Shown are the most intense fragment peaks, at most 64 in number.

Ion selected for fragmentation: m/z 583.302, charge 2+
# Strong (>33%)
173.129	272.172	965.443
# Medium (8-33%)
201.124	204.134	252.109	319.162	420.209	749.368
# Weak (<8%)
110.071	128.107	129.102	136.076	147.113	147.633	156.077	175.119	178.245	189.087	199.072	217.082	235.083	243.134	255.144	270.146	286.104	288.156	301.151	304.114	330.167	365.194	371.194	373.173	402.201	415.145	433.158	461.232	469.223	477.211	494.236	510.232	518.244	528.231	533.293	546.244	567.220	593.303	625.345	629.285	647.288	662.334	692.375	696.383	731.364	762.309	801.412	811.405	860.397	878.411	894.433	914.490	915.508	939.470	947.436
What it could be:
1) NHLEVVSDPR	0.99
Modifications: none
Explained intensity: 21%
Cleavages seen: 7 of 9
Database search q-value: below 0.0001
Neutral mass: 1164.589 Da
Assignments: 110.071 immonium H, 175.119 y1, 235.083 b2-NH3, 252.109 b2, 255.144 y2-NH3, 272.172 y2, 365.194 b3, 477.211 b4-NH3, 494.236 b4, 593.303 b5, 692.375 b6, 801.412 y7, 894.433 b8, 914.490 y8
Probably co-isolated: TVSESEITDGK (2+, m/z 583.28): 147.113 y1, 201.124 b2, 204.134 y2, 288.156 b3, 319.162 y3, 420.209 y4, 533.293 y5, 662.334 y6, 749.368 y7, 878.411 y8, 965.443 y9

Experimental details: The analysed material came from Moorella thermoacetica ATCC 39073. Experimental condition: strain: ATCC 39073. The peptides result from digestion with trypsin. Fragmentation was carried out by HCD, with Orbitrap Fusion Lumos as the instrument.